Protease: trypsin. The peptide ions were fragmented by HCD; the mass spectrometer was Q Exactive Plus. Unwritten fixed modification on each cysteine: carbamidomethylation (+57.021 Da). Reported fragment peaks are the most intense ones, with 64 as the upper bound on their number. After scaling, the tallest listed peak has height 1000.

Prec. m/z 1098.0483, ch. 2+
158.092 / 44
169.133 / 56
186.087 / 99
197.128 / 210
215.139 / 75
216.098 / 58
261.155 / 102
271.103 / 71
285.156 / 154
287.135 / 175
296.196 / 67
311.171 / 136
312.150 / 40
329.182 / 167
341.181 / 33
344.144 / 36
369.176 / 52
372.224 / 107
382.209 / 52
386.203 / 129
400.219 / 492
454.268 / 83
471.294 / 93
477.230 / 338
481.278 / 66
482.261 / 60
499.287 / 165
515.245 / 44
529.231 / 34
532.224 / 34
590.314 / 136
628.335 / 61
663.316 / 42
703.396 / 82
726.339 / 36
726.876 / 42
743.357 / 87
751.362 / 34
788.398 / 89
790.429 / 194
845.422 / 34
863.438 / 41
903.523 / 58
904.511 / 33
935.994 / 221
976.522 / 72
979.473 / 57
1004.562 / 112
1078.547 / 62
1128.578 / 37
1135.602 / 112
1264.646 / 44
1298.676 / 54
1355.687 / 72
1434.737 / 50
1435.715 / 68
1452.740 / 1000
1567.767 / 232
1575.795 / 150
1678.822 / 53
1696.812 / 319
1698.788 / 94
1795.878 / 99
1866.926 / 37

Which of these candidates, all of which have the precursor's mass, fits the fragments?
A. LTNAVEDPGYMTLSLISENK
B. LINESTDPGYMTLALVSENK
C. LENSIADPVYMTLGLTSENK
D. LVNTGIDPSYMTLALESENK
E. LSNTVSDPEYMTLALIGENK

A, LTNAVEDPGYMTLSLISENK. For the b and y ions, the match counts are 22 for A, 3 for B, 8 for C, 2 for D and 1 for E.

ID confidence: 0.99
Interpreted peaks: 158.092 -> int. NA-CO; 186.087 -> int. NA; 197.128 -> b2-H2O; 215.139 -> b2; 216.098 -> int. TN; 261.155 -> y2; 285.156 -> int. NAV; 287.135 -> int. TNA; 311.171 -> b3-H2O; 329.182 -> b3; 344.144 -> int. VED; 372.224 -> a4; 382.209 -> b4-H2O; 386.203 -> int. TNAV; 400.219 -> b4; 471.294 -> a5; 477.230 -> y4; 481.278 -> b5-H2O; 482.261 -> b5-NH3; 499.287 -> b5; 590.314 -> y5; 628.335 -> b6; 663.316 -> int. PGYMTL; 703.396 -> y6; 726.876 -> y13^2; 743.357 -> b7; 790.429 -> y7; 903.523 -> y8; 1004.562 -> y9; 1135.602 -> y10; 1298.676 -> y11; 1355.687 -> y12; 1434.737 -> y13-H2O; 1435.715 -> y13-NH3; 1452.740 -> y13; 1567.767 -> y14; 1696.812 -> y15; 1795.878 -> y16; 1866.926 -> y17